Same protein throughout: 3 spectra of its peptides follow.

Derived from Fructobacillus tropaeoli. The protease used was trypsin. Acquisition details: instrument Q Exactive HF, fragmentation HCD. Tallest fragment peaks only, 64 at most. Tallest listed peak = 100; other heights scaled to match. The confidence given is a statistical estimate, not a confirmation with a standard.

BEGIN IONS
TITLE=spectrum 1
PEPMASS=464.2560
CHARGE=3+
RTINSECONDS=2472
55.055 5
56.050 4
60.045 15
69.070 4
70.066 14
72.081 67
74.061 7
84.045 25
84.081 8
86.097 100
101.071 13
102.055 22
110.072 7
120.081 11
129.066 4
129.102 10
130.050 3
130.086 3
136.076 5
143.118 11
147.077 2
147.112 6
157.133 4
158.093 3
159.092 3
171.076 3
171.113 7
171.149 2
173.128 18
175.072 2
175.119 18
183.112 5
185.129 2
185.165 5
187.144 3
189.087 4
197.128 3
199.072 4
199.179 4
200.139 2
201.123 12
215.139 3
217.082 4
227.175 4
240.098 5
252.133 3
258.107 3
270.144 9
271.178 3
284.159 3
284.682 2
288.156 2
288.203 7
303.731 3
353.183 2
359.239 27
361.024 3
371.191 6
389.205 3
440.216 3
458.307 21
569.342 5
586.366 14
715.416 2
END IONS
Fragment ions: 175.119 -> y1; 288.203 -> y2; 359.239 -> y3; 458.307 -> y4; 586.366 -> y5; 201.123 -> b2; 288.156 -> b3; 158.093 -> y1-NH3; 271.178 -> y2-NH3; 569.342 -> y5-NH3; 183.112 -> b2-H2O; 270.144 -> b3-H2O; 173.128 -> a2; 143.118 -> int. VA-CO; 147.077 -> int. SS-CO; 157.133 -> int. AL-CO; 171.076 -> int. TS-H2O; 171.113 -> int. VA; 175.072 -> int. SS; 185.129 -> int. AL; 187.144 -> int. LT-CO; 189.087 -> int. TS; 197.128 -> int. LT-H2O; 199.072 -> int. SE-H2O; 215.139 -> int. LT; 217.082 -> int. SE; 240.098 -> int. EQ-H2O; 258.107 -> int. EQ; 389.205 -> int. SSLT; 60.045 -> imm S; 72.081 -> imm V; 74.061 -> imm T; 84.045 -> imm E-H2O; 86.097 -> imm L/I; 101.071 -> imm Q; 102.055 -> imm E
Best candidate: ISSLTSSEQVALR
Estimated confidence: high
Not ruled out: none in contention

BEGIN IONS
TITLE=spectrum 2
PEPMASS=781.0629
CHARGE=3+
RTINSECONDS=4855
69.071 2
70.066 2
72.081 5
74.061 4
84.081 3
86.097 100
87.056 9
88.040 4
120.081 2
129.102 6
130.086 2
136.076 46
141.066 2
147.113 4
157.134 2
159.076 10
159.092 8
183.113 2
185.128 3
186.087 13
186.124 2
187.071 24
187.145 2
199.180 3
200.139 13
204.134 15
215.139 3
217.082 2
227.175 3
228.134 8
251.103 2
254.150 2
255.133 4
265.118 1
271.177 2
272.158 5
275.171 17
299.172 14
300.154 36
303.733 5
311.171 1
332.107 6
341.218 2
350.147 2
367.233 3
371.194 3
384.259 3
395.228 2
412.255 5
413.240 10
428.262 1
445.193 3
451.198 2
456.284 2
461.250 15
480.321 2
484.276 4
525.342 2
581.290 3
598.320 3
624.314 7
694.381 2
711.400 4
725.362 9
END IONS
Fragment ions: 147.113 -> y1; 74.061 -> y1 2+; 204.134 -> y2; 275.171 -> y3; 461.250 -> y4; 624.314 -> y5; 725.362 -> y6; 187.071 -> b2; 300.154 -> b3; 413.240 -> b4; 484.276 -> b5; 598.320 -> b6; 711.400 -> b7; 129.102 -> y1-H2O; 130.086 -> y1-NH3; 186.124 -> y2-H2O; 395.228 -> b4-H2O; 581.290 -> b6-NH3; 694.381 -> b7-NH3; 88.040 -> a1; 159.076 -> a2; 272.158 -> a3; 456.284 -> a5; 157.134 -> int. AL-CO; 185.128 -> int. AL; 186.087 -> int. AN; 187.145 -> int. LT-CO; 199.180 -> int. LL-CO; 200.139 -> int. NI-CO; 215.139 -> int. LT; 217.082 -> int. TD; 227.175 -> int. LL; 228.134 -> int. NI; 265.118 -> int. TY; 299.172 -> int. LAN; 332.107 -> int. TDD; 341.218 -> int. NIL; 350.147 -> int. YW; 412.255 -> int. LLAN; 445.193 -> int. LTDD; 451.198 -> int. TYW; 84.081 -> imm K-NH3; 86.097 -> imm L/I; 87.056 -> imm N; 136.076 -> imm Y; 159.092 -> imm W
Best candidate: DALLANILTDDYANITYWAGK
Estimated confidence: high
Not ruled out: none in contention

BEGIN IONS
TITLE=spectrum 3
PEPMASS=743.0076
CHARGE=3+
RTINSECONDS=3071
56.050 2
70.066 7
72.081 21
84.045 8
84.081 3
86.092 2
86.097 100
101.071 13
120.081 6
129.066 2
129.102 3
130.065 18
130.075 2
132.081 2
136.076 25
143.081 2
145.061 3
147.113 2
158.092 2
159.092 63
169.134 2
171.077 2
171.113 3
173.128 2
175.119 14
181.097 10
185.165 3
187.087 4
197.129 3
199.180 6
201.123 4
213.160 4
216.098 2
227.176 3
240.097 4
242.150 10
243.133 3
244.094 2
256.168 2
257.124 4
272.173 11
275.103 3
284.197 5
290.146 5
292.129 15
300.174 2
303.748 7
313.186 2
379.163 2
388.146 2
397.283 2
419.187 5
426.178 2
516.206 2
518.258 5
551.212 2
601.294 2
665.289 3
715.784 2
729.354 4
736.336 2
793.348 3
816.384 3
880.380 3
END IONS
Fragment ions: 175.119 -> y1; 290.146 -> y2; 419.187 -> y3; 518.258 -> y4; 665.289 -> y5; 736.336 -> y6; 793.348 -> y7; 880.380 -> y8; 292.129 -> b2; 379.163 -> b3; 551.212 -> b5; 158.092 -> y1-NH3; 601.294 -> y5-CH4SO; 729.354 -> y7-CH4SO; 816.384 -> y8-CH4SO; 275.103 -> b2-NH3; 129.066 -> int. GA; 145.061 -> int. SG; 173.128 -> int. LS-CO; 199.180 -> int. LL-CO; 201.123 -> int. LS; 216.098 -> int. QS; 227.176 -> int. LL; 244.094 -> int. DQ; 257.124 -> int. QQ; 388.146 -> int. QSGD; 72.081 -> imm V; 84.045 -> imm E-H2O; 86.097 -> imm L/I; 101.071 -> imm Q; 136.076 -> imm Y; 159.092 -> imm W
Best candidate: YQSGDQQQWLLSGAM(+15.99)VEDR
Estimated confidence: high
Not ruled out: none in contention

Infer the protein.
Contains 4VR domain (FTRO_0013440, A0A3F3H134).

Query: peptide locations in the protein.
DALLANILTDDYANITYWAGK (26-46), YQSGDQQQWLLSGAMVEDR (76-94), ISSLTSSEQVALR (147-159).

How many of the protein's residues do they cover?
14% coverage, from 53 of 375 residues.